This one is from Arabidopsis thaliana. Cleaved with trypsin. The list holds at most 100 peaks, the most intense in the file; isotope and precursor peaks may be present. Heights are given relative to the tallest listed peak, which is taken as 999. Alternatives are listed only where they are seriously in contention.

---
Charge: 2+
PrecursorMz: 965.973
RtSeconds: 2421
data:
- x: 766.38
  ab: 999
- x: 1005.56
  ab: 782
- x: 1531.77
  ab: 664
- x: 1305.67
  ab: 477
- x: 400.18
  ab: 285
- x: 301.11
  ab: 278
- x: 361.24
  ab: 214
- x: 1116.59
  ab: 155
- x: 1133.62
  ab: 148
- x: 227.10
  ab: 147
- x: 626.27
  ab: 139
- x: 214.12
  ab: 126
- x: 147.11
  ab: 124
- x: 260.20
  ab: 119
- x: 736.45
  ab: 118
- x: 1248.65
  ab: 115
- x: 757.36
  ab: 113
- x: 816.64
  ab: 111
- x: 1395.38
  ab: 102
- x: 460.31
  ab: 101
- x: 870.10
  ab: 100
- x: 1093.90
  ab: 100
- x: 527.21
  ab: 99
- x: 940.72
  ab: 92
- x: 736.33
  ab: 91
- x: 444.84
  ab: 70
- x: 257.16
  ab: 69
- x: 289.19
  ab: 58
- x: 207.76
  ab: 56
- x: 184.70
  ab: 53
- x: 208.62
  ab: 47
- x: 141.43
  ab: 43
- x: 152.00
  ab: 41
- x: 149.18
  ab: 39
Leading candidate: VGGADPEGDQPGDLYVTLK [confident]
Modifications: none
Elemental formula: C84H131N21O31
Calculated monoisotopic mass: 1929.9320 Da
Matched intensity: 81%
Backbone bonds with an ion: 11 of 18
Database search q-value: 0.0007
Precursor neutral mass: 1929.931 Da
Order not shown by the fragments: V1-G3, A4-D5, P6-E7, P11-D13, L14-Y15
Marked peaks: 147.11 y1 | 260.20 y2 | 361.24 y3 | 460.31 y4 | 736.45 y6 | 1005.56 y9 | 1133.62 y10 | 1248.65 y11 | 1305.67 y12 | 1531.77 y14 | 766.38 y14 2+ | 214.12 b3 | 400.18 b5 | 626.27 b7 | 1116.59 y10-NH3 | 227.10 internal PE | 301.11 internal GDQ | 527.21 internal PEGDQ